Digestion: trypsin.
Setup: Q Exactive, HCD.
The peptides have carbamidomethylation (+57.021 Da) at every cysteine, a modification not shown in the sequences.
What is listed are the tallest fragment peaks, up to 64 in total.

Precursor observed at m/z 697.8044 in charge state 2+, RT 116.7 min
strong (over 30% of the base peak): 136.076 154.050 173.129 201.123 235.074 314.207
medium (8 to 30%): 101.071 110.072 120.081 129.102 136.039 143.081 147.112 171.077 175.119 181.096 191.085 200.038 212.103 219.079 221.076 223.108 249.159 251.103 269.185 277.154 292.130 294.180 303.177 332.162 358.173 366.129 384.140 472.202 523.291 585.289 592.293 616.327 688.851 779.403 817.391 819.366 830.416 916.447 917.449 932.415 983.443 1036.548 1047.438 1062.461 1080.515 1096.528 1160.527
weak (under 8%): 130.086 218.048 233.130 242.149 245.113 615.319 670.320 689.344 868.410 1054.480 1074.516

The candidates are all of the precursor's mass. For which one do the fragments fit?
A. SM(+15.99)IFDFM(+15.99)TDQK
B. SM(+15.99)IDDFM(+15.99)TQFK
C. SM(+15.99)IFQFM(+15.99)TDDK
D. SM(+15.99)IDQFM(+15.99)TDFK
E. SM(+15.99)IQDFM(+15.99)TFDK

Answer: B
Number of matched b and y ions: 4 for A, 9 for B, 4 for C, 6 for D and 4 for E.

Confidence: high, 99%
Assigned peaks: 101.07: imm. Q; 120.08: imm. F; 129.10: y1-18; 130.09: y1-17; 147.11: y1; 171.08: b2-64; 235.07: b2; 277.15: y2-17; 294.18: y2; 523.29: y4; 670.32: y5; 817.39: y6; 932.42: y7; 983.44: y8-64; 1047.44: y8; 1096.53: y9-64; 1160.53: y9